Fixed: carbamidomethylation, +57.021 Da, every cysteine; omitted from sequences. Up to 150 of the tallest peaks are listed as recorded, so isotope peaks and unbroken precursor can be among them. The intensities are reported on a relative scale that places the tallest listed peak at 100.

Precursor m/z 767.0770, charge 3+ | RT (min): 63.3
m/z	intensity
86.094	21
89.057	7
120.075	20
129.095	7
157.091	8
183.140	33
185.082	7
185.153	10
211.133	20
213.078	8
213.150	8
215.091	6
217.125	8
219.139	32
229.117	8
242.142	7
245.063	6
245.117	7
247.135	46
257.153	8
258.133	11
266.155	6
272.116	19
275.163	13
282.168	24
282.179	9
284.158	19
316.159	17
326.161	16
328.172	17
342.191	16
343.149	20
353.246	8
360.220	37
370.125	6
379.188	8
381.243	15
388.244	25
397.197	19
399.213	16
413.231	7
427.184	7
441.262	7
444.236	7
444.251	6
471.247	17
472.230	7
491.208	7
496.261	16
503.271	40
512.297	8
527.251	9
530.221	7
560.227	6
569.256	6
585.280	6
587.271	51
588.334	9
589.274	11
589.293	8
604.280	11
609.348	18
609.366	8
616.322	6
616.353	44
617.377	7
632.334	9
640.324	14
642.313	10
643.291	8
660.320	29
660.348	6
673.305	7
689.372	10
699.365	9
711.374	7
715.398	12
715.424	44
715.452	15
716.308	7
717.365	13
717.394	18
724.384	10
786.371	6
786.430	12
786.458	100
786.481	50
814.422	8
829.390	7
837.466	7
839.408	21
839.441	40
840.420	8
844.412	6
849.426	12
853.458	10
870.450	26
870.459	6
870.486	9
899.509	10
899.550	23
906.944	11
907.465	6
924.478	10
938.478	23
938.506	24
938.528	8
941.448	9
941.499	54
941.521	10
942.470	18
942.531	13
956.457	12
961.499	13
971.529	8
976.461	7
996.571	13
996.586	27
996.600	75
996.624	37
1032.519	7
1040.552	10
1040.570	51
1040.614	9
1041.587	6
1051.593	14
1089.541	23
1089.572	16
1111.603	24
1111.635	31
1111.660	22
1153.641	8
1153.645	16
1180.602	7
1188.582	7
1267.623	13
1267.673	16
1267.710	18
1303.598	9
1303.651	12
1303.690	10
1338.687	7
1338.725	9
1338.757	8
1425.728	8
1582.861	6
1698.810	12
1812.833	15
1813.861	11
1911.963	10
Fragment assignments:
503.271,y4+
616.353,y5+ +I
715.424,y6+ +V
786.481,y7+ +A
899.550,y8+ +I
996.600,y9+ +P
1111.635,y10+ +D
1267.710,y12+ +GV
1338.757,y13+ +A
1582.861,y15+ +PF
360.220,b3+ +FVL
588.334,b5+ +LD
717.394,b6+ +E
814.422,b7+ +P
961.499,b8+ +F
1032.519,b9+ +A
1089.572,b10+ +G
1303.651,b12+ +VD
699.365,b6-H2O+
786.430,a7+
86.094,imm(L/I)
Sequence: FVLLDEPFAGVDPIAVIDIQK
Probability: 99%
Mods: none | Theoretical neutral mass: 2298.2511 Da | Precursor mass error: -18.2 ppm | Neutral mass: 2298.209 Da | Order taken from the database: F1-L3, L4-D5, D18-K21

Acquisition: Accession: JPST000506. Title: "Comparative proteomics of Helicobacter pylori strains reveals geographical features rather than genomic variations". Experimental condition: organism: Helicobacter pylori. The proteins underwent trypsin digestion.